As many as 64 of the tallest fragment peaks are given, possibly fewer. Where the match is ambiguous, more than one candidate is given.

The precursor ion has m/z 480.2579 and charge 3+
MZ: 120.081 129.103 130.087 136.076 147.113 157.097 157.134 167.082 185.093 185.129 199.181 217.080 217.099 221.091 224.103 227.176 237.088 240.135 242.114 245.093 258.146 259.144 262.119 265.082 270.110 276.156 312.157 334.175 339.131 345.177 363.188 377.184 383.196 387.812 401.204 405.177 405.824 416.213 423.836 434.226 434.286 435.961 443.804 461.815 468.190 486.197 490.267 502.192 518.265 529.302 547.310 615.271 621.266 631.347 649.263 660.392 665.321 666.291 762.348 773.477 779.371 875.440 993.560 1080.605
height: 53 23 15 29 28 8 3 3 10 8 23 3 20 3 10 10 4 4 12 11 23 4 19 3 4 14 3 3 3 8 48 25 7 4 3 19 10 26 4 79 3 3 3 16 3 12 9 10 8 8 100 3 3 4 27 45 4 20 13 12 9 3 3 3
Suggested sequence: FNPSGYLLLASEK
Match probability: 0.99
PTMs: none | Chemical formula: C67H103N15O20 | Precursor mass error: +1.0 ppm | Matched intensity: 83% | Bond coverage: 10 of 12 | Source protein: FAD-dependent oxidoreductase domain-containing protein 1 (FOXRED1, Q96CU9)
Fragment assignments:
547.310	y5
434.226	y4
120.081	immonium F
363.188	y3
660.392	y6
136.076	immonium Y
147.113	y1
649.263	b6-NH3
416.213	y4-H2O
199.181	int LL-CO
129.103	y1-H2O
258.146	y2-H2O
666.291	b6
405.177	int PSGY
262.119	b2
130.087	y1-NH3
276.156	y2
762.348	b7-NH3
773.477	y7
486.197	b5-NH3
242.114	int PSG
245.093	b2-NH3
224.103	int PSG-H2O
227.176	int LL
185.093	int PS
779.371	b7
157.097	int PS-CO
185.129	int LA
529.302	y5-H2O
345.177	y3-H2O
518.265	int PSGYL
631.347	int PSGYLL
217.080	int SE
993.560	y9
221.091	int GY
1080.605	y10
875.440	b8-NH3
167.082	int PS-H2O
157.134	int LA-CO
401.204	int LASE
334.175	int GYL

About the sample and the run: Taxon: Homo sapiens. Enzymatic digestion was performed using trypsin. Fragmentation was carried out by HCD.